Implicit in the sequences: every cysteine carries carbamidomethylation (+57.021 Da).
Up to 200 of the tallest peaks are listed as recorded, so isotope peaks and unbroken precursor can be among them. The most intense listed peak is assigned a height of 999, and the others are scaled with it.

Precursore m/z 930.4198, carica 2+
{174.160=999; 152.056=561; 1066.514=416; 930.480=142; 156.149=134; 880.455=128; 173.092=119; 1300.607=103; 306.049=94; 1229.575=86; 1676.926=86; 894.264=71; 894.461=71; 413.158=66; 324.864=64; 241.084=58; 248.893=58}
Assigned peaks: 880.455 [y7] | 1066.514 [y9] | 1229.575 [y10] | 1300.607 [y11] | 173.092 [b2]
ID: TAEEEAYADSIVDQYR, probability 90%
Mods: none; Calculated monoisotopic mass: 1858.8221 Da; Share of listed intensity explained: 26%; Bond coverage: 5 of 15; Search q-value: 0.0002; Protein: Glutathione S-transferase 4 (gst-4, Q21355); Order not shown by the fragments: T1-A2, A8-D9, S10-R16

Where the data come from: The sample under study is from Caenorhabditis elegans. Sample conditions: material: whole worm lysate, RNA bait pulldown; time: gravid adult; medium: NGM plates with E. coli HB101. Proteolysis: trypsin. Instrument used: Q Exactive. Where isotope peaks gave a fragment's charge, it was converted to its singly charged m/z.